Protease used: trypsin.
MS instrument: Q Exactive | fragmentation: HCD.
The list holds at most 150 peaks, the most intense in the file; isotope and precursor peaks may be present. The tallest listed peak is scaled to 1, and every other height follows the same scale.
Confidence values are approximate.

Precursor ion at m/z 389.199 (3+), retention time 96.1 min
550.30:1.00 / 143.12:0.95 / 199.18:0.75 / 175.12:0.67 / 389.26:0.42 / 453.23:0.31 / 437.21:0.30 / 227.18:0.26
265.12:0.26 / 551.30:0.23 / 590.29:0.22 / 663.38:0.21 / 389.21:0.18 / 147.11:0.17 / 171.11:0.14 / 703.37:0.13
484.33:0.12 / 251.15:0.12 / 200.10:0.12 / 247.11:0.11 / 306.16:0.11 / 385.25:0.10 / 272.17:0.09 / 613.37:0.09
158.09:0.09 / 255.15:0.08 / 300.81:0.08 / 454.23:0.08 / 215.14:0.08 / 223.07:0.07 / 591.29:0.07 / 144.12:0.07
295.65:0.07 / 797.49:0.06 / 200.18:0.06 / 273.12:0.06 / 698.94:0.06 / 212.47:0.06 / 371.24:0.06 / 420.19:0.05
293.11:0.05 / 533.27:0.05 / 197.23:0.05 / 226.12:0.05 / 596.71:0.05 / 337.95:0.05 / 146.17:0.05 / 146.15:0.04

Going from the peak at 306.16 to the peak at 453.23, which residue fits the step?
The spacing of 147.07 matches phenylalanine (F), whose residue mass is 147.07.

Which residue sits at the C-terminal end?
R (arginine).

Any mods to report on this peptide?
Modifications to report: none.

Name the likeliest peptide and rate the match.
  GLEYLHFMR (0.99)

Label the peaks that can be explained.
* 175.12 = y1
* 306.16 = y2
* 453.23 = y3
* 590.29 = y4
* 295.65 = y4^2
* 703.37 = y5
* 171.11 = b2
* 158.09 = y1-NH3
* 143.12 = a2
* 144.12 = a2+i
* 454.23 = y3+i
* 591.29 = y4+i
Likely co-fragmented peptide: AVAQALEVIPR, 3+, precursor 389.57. Ions: y2 272.17, y3 385.25, y4 484.33, y5 613.37, y7 797.49